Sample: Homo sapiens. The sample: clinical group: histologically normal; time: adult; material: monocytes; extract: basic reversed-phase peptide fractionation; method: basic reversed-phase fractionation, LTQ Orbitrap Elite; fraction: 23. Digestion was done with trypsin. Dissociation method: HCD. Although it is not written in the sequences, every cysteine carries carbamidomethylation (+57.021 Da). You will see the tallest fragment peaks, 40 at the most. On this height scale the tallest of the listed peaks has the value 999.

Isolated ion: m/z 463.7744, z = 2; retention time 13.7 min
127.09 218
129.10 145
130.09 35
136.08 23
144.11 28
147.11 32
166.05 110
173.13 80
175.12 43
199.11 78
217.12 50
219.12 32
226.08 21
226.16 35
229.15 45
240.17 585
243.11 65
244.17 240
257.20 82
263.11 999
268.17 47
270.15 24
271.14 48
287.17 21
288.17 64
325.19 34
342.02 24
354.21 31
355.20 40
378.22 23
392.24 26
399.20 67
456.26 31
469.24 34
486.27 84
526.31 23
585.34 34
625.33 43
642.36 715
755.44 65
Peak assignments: 147.11 = y1+ +K, 244.17 = y2+ +P, 486.27 = y4+ +NQ, 585.34 = y5+ +V, 642.36 = y6+ +G, 755.44 = y7+ +I, 378.22 = y7++, 129.10 = y1-H2O+, 130.09 = y1-NH3+, 226.16 = y2-H2O+, 354.21 = y3-H2O+, 355.20 = y3-NH3+, 469.24 = y4-NH3+, 625.33 = y6-NH3+, 268.17 = b2-NH3+, 325.19 = b3-NH3+, 144.11 = a1+, 257.20 = a2+, 271.14 = internal GVN, 399.20 = internal GVNQ
Proposed peptide: (carb)-KIGVNQPK
Conf.: very high, 99%
Calculated mass: 925.5345 Da
Precursor error: -0.3 ppm
Bonds covered: 6 of 7
Order taken from the database: N5-Q6